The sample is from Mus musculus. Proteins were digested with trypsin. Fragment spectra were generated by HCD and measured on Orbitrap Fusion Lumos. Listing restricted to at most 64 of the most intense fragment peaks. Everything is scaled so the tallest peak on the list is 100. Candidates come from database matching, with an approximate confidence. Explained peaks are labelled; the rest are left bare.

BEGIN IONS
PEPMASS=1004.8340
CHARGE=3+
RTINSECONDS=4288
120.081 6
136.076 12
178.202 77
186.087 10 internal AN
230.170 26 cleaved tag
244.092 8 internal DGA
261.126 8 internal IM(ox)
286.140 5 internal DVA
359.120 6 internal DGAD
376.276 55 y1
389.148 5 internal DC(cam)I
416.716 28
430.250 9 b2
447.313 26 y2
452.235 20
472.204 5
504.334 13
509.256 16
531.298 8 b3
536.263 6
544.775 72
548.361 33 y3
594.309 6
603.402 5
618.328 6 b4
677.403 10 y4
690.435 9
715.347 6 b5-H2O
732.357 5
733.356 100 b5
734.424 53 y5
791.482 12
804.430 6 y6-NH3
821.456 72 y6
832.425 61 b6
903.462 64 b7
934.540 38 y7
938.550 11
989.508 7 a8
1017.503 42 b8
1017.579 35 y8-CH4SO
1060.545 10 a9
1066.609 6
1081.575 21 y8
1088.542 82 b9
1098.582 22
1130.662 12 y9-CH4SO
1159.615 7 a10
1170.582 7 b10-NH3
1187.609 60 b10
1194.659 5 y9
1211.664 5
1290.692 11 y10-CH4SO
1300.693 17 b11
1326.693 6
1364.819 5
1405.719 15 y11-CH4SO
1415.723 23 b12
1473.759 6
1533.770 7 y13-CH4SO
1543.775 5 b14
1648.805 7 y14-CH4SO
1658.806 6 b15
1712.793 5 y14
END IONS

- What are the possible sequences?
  {"(tmt)-AETSDVANAVLDGADC(cam)IM(ox)LSGETAK(tmt)": "secure"}

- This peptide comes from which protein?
  Pyruvate kinase PKLR (Pklr, P53657), residues 386 to 410.

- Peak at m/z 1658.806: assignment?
  m/z: 1658.806 | Ion: b15 | Description: the first 15 residues (AETSDVANAVLDGAD), charge 1+